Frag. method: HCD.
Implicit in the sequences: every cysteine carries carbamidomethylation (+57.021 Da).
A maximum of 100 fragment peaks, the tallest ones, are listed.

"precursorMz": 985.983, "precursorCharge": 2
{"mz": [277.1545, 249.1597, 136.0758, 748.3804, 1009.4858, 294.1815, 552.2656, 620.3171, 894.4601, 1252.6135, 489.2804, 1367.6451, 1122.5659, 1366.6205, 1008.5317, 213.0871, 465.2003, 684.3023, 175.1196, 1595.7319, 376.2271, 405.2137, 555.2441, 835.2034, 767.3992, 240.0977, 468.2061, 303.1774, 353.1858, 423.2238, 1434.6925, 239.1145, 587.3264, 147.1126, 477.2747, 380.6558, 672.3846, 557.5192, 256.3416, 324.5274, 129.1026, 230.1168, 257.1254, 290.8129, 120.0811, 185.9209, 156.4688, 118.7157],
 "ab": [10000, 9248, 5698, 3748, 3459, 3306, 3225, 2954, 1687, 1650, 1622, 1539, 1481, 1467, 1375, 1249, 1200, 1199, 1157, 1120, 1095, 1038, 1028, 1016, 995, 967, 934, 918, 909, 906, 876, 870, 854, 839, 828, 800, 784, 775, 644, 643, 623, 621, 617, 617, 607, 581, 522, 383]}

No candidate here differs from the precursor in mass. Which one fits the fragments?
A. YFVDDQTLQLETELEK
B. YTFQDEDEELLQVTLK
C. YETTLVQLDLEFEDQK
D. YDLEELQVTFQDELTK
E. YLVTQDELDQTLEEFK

Selected: E, YLVTQDELDQTLEEFK.

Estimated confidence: high
Peak annotations:
ion	m/z
immonium F	120.0811
y1-H2O	129.1026
immonium Y	136.0758
y1	147.1126
a2	249.1597
b2	277.1545
y2	294.1815
b3	376.2271
y3-H2O	405.2137
y3	423.2238
b4	477.2747
y4	552.2656
b5-H2O	587.3264
y6-H2O	748.3804
y7	894.4601
y8	1009.4858
y9	1122.5659
y11	1366.6205
y13	1595.7319